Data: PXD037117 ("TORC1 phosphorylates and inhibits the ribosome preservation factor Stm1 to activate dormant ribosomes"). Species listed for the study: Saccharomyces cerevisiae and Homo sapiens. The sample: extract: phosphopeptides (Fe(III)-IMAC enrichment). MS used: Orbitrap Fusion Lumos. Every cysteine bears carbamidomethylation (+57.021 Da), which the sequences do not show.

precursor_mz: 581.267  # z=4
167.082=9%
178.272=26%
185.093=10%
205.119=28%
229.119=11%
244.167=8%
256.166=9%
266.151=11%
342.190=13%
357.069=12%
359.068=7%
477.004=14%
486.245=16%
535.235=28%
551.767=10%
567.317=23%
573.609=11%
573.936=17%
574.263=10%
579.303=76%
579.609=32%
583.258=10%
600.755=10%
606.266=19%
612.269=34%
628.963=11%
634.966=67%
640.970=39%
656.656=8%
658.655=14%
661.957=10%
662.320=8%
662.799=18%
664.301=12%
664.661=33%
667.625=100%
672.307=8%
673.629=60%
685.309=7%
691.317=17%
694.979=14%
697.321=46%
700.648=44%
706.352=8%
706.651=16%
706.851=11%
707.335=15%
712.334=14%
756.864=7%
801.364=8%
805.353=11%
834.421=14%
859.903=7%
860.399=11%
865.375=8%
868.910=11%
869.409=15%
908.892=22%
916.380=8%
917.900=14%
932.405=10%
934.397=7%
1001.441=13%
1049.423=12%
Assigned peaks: none
Interpretation: unidentified
Precursor neutral mass: 2321.039 Da